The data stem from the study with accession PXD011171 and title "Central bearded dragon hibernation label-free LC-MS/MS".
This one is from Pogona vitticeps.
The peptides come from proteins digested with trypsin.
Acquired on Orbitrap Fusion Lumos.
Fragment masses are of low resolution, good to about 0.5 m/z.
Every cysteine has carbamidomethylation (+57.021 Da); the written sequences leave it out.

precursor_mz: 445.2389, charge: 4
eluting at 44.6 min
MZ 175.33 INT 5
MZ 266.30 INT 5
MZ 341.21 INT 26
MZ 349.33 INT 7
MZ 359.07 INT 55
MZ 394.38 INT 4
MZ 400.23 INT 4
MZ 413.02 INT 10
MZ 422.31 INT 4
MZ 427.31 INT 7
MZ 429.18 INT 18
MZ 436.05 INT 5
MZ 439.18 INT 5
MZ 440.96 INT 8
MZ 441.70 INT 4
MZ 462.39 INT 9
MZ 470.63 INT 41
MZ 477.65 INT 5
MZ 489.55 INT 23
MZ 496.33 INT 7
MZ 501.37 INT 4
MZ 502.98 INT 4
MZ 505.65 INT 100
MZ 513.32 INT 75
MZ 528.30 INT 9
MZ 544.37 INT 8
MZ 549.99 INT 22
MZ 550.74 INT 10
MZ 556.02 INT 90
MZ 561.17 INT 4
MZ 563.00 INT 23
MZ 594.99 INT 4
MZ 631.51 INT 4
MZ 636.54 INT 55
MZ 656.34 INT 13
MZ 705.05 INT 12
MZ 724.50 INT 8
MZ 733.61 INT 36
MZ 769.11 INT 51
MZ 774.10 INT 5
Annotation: 349.33 [y3 +SSR], 462.39 [y4 +L], 724.50 [y6 +YV], 505.65 [y8++ +ER], 563.00 [y9++ +D], 636.54 [y10++ +F], 705.05 [y11++ +H], 470.63 [y11+++], 733.61 [y12++ +G], 769.11 [y13++ +A], 513.32 [y13+++], 556.02 [y14+++ +K], 544.37 [y5-NH3], 489.55 [y12+++ or b5-H2O]
Ranked matches:
- IKAGHFDERYVLSSR [very high, 99%]
Precursor mass error: -0.3 ppm; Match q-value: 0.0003; Neutral mass: 1776.926 Da